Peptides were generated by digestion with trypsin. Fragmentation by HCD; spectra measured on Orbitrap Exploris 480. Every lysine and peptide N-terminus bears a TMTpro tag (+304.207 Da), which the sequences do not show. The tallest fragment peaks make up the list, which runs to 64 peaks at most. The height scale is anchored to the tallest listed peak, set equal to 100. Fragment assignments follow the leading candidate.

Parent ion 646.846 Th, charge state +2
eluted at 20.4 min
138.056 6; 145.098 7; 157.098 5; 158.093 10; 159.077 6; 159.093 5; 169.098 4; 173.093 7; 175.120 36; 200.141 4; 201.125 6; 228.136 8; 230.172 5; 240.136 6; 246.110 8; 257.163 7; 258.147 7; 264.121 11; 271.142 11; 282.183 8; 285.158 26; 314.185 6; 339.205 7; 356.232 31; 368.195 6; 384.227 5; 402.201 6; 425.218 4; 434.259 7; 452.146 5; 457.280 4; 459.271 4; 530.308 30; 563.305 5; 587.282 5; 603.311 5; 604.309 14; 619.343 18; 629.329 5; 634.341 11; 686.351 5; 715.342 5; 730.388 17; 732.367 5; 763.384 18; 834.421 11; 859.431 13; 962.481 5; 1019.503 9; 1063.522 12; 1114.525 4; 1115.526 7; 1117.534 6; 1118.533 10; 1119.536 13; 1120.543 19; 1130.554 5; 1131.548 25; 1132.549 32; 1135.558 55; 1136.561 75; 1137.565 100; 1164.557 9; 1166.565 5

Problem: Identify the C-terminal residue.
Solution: It is arginine (R).

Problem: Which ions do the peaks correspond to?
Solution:
- 175.12: y(1)
- 459.27: y(4)
- 530.31: y(5)
- 730.39: y(7)
- 859.43: y(8)
- 434.26: b(1)
- 563.31: b(2)
- 634.34: b(3)
- 763.38: b(4)
- 834.42: b(5)
- 962.48: b(6)
- 1019.50: b(7)
- 158.09: y(1)-NH3
- 257.16: y(2)-NH3
- 314.19: y(3)-NH3
- 285.16: internal QGV

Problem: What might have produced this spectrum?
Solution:
1. EEAEAQGVR (very high)

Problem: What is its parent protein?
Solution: Hepatoma-derived growth factor (Hdgf, P51859), residues 224 to 232.

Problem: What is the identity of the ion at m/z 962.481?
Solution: What appears at m/z 962.481 is b(6), namely the first 6 residues (EEAEAQ), charge 1+.